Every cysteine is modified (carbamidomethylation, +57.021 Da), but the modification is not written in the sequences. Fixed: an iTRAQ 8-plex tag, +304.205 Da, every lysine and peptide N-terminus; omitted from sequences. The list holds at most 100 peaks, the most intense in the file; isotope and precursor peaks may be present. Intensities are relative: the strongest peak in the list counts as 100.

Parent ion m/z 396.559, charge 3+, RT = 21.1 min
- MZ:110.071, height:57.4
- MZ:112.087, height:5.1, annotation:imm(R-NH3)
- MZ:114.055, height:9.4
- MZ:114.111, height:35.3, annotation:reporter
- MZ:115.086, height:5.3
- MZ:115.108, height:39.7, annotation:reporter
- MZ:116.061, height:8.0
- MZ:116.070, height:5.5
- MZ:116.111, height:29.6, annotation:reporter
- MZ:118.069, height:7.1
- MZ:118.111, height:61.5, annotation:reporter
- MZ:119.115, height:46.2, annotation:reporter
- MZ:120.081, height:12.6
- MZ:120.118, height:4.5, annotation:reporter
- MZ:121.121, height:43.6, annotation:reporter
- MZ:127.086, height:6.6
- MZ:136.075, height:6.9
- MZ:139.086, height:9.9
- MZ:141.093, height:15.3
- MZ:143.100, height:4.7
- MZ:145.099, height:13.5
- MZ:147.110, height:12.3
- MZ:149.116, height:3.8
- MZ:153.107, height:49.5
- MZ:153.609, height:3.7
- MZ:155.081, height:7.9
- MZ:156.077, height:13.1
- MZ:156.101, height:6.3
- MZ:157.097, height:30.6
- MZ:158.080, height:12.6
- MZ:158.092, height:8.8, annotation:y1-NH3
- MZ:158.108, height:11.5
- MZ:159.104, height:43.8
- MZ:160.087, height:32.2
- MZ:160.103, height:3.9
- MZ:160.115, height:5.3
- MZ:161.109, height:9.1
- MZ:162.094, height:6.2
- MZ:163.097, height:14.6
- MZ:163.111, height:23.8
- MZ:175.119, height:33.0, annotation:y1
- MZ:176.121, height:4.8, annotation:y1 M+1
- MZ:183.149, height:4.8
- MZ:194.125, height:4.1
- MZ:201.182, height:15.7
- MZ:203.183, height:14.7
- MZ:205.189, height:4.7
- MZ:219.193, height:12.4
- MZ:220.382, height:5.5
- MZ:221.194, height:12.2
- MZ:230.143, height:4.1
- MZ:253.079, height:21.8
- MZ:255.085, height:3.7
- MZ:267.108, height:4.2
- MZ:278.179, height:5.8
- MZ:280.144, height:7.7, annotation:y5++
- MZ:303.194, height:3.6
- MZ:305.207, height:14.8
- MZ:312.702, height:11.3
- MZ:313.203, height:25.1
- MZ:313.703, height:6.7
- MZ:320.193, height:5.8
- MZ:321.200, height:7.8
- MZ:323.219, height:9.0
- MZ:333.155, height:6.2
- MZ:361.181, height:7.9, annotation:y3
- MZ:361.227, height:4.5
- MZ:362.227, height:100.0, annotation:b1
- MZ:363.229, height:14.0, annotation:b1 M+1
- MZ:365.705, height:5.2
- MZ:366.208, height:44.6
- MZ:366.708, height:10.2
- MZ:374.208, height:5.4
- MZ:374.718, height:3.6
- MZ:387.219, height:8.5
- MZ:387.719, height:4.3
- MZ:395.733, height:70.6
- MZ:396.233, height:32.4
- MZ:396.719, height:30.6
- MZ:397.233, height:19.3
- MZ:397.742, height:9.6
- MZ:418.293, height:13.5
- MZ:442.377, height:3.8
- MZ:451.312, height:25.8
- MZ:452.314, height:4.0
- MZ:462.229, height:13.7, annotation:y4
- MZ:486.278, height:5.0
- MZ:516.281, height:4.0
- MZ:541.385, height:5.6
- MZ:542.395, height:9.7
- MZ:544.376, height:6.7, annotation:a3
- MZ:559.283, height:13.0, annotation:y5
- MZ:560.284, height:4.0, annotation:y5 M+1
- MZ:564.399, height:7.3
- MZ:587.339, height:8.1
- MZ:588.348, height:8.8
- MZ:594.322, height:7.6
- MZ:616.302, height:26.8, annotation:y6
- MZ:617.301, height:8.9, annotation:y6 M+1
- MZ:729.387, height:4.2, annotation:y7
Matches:
  GPIGPTGER	almost certain
Theoretical neutral mass: 1186.6613 Da
Share of listed intensity explained: 34%
Cleavage: one end was not made by the enzyme

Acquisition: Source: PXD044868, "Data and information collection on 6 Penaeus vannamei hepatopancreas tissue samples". Origin (species): Penaeus vannamei. Sample details: material: hepatopancreas; treatment: white spot syndrome virus infection; time: 12 h post infection. enzyme=trypsin. Instrument used: Q Exactive HF.